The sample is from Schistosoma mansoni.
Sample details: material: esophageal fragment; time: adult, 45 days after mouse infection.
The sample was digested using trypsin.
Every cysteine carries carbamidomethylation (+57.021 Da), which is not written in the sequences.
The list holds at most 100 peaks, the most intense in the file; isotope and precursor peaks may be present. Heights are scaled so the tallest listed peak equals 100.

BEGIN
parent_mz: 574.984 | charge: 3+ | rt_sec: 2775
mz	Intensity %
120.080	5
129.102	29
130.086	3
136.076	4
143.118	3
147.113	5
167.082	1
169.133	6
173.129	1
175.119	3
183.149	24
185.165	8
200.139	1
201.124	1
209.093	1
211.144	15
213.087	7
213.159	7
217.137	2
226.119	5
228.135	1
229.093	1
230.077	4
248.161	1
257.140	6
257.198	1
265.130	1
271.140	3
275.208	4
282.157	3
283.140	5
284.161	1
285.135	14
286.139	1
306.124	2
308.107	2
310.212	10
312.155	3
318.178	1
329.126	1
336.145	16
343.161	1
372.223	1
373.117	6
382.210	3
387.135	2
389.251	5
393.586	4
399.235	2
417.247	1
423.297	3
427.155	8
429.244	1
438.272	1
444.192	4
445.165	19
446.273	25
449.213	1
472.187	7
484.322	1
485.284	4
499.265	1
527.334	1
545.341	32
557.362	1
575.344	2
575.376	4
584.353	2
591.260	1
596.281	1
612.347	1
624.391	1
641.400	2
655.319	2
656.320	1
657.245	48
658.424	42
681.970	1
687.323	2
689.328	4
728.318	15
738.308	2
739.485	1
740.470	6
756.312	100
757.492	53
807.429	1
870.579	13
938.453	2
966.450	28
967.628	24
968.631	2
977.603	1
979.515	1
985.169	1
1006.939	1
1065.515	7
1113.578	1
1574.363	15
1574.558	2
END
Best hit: HFCPDVPIVLVGNKK [0.99]
Molecular formula: C79H127N21O20S; Monoisotopic mass: 1721.9287 Da; Intensity explained: 82%; Cleavages seen: 12 of 14; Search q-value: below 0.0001; Measured neutral mass: 1721.930 Da
Explained peaks: imm(F) 120.080, y1-H2O 129.102, y1-NH3 130.086, y1 147.113, PI-CO internal 183.149, IV-CO internal 185.165, PI internal 211.144, PD internal 213.087, IV internal 213.159, a2 257.140, y2-H2O 257.198, VGN internal 271.140, y2 275.208, b2 285.135, b2 isotope 286.139, FC internal 308.107, VPI internal 310.212, PDV internal 312.155, b5++ 329.126, y3-NH3 372.223, CPD internal 373.117, y3 389.251, VGNK internal 399.235, PIVL internal 423.297, b3-H2O 427.155, y4-NH3 429.244, b3 445.165, y4 446.273, CPDV internal 472.187, y9++ 484.322, y5 545.341, y6-NH3 641.400, b5 657.245, y6 658.424, a6 728.318, b6-H2O 738.308, y7-NH3 740.470, b6 756.312, y7 757.492, y8 870.579, a8 938.453, b8 966.450, y9 967.628, y9 isotope 968.631, b9 1065.515